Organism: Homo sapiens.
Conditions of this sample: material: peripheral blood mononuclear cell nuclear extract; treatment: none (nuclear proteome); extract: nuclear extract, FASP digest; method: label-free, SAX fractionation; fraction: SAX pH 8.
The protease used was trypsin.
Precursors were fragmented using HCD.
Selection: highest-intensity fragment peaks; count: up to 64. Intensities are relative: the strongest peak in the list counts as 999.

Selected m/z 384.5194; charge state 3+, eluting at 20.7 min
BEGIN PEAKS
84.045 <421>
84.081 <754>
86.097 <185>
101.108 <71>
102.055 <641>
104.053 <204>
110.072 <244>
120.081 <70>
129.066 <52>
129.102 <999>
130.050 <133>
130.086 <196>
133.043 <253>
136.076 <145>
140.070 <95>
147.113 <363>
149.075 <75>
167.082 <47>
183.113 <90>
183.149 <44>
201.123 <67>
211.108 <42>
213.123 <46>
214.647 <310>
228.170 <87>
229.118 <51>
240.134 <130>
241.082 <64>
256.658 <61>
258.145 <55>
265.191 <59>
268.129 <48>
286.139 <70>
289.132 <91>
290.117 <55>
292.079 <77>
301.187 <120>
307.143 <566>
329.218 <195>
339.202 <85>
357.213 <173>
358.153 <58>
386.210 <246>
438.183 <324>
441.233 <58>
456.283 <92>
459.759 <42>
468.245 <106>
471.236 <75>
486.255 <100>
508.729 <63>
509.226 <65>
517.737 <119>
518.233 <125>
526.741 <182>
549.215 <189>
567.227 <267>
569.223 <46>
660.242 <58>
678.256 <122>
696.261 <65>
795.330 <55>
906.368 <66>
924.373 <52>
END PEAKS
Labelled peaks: 147.113 is y1 +K, 307.143 is y2 +C[+57.0215], 438.183 is y3 +M, 567.227 is y4 +E, 795.330 is y6 +VE, 924.373 is y7 +E, 526.741 is y8²⁺ +K, 228.170 is b2 +VK, 357.213 is b3 +E, 456.283 is b4 +V, 129.102 is y1-H2O, 130.086 is y1-NH3, 289.132 is y2-H2O, 290.117 is y2-NH3, 549.215 is y4-H2O, 678.256 is y5-H2O, 906.368 is y7-H2O, 517.737 is y8-H2O²⁺, 339.202 is b3-H2O, 329.218 is a3, 486.255 is KEVE internal, 84.045 is E-H2O immonium, 84.081 is K-NH3 immonium, 101.108 is K immonium, 102.055 is E immonium, 104.053 is M immonium, 133.043 is C(cam) immonium
Sequence: VKEVEEMC[+57.0215]K
Match confidence: high, 99%
PTMs: carbamidomethylation on C8
Precursor error: +0.1 ppm
Cleavages seen: 8 of 8
Measured neutral mass: 1150.536 Da